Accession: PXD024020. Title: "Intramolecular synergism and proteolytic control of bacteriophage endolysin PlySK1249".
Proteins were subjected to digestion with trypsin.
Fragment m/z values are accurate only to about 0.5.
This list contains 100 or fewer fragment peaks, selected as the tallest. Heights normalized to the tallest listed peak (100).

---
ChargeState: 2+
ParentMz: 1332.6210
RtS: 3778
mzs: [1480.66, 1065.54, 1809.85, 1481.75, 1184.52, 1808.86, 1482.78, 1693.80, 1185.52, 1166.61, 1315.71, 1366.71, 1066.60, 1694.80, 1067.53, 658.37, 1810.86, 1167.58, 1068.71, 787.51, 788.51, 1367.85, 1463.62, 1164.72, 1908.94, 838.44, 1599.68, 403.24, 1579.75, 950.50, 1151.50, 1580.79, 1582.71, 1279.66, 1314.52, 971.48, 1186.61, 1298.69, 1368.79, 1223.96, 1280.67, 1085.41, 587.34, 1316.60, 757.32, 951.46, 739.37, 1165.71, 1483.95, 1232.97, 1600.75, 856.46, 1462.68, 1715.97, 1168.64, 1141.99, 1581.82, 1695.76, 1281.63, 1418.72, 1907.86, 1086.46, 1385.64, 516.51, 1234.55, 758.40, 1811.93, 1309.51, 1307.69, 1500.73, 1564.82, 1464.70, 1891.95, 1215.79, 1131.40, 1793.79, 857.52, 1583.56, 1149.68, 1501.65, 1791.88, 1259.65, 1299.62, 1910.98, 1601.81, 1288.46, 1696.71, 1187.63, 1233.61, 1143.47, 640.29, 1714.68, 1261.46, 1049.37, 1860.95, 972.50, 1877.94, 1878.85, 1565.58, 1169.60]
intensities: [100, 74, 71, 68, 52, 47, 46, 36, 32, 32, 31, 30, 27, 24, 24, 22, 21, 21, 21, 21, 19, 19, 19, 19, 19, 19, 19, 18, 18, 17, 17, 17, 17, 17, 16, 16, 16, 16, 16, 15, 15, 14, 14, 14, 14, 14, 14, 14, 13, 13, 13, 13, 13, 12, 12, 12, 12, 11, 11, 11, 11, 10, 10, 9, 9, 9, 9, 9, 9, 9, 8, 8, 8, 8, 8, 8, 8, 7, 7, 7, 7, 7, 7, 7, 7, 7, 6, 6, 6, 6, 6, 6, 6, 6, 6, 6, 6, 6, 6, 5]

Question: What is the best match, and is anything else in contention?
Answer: VTYTEYVDNVNSDVDYEAAINAAK (confidence 99%)

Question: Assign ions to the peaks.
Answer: 403.24 -> y4 | 587.34 -> y6 | 658.37 -> y7 | 739.37 -> b6-H2O | 757.32 -> b6 | 787.51 -> y8 | 838.44 -> b7-H2O | 856.46 -> b7 | 857.52 -> b7 M+1 | 950.50 -> y9 | 971.48 -> b8 | 972.50 -> b8 M+1 | 1065.54 -> y10 | 1066.60 -> y10 M+1 | 1085.41 -> b9 | 1086.46 -> b9 M+1 | 1164.72 -> y11 | 1165.71 -> y11 M+1 | 1166.61 -> b10-H2O | 1184.52 -> b10 | 1185.52 -> b10 M+1 | 1279.66 -> y12 | 1298.69 -> b11 | 1299.62 -> b11 M+1 | 1366.71 -> y13 | 1367.85 -> y13 M+1 | 1385.64 -> b12 | 1462.68 -> y14-H2O | 1480.66 -> y14 | 1481.75 -> y14 M+1 | 1500.73 -> b13 | 1501.65 -> b13 M+1 | 1579.75 -> y15 | 1580.79 -> y15 M+1 | 1582.71 -> b14-NH3 | 1583.56 -> b14-NH3 M+1 | 1599.68 -> b14 | 1600.75 -> b14 M+1 | 1693.80 -> y16 | 1694.80 -> y16 M+1 | 1714.68 -> b15 | 1791.88 -> y17-NH3 | 1808.86 -> y17 | 1877.94 -> b16 | 1878.85 -> b16 M+1 | 1907.86 -> y18

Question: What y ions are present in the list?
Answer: y4, y6, y7, y8, y9, y10, y11, y12, y13, y14, y15, y16, y17 and y18.